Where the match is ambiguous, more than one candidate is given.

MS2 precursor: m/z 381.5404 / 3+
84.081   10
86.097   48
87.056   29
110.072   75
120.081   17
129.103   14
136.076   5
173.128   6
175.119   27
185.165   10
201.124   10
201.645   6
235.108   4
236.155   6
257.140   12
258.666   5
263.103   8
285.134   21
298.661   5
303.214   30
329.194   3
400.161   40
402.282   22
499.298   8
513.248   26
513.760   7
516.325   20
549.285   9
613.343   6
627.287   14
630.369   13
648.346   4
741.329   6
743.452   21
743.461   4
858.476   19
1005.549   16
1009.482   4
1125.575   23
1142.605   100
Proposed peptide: HFDLNNVKR [0.99]
PTMs: none
Calculated monoisotopic mass: 1141.5992 Da
Error: +0.1 ppm
Cleavages seen: 8 of 8
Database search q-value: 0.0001
Fragment matches: 84.081 is immonium K-NH3, 86.097 is immonium L/I, 87.056 is immonium N, 110.072 is immonium H, 120.081 is immonium F, 175.119 is y1, 201.645 is y3²⁺, 235.108 is int(FD-CO), 257.140 is a2, 258.666 is y4²⁺, 263.103 is int(FD), 285.134 is b2, 303.214 is y2, 400.161 is b3, 402.282 is y3, 499.298 is y4-NH3, 513.248 is b4, 516.325 is y4, 613.343 is y5-NH3, 627.287 is b5, 630.369 is y5, 741.329 is b6, 743.452 is y6, 858.476 is y7, 1005.549 is y8, 1142.605 is precursor

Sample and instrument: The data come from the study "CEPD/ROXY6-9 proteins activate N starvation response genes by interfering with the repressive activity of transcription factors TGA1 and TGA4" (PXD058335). Sample from Arabidopsis thaliana. Recorded for this sample: strain: Col-0; material: root; treatment: biotin 150 µM, 1 h; extract: streptavidin pull-down of biotinylated proteins. The peptides result from digestion with trypsin. Instrument = Q Exactive HF. Multiply charged fragments may be listed at their singly charged m/z, since the data were charge-deconvoluted.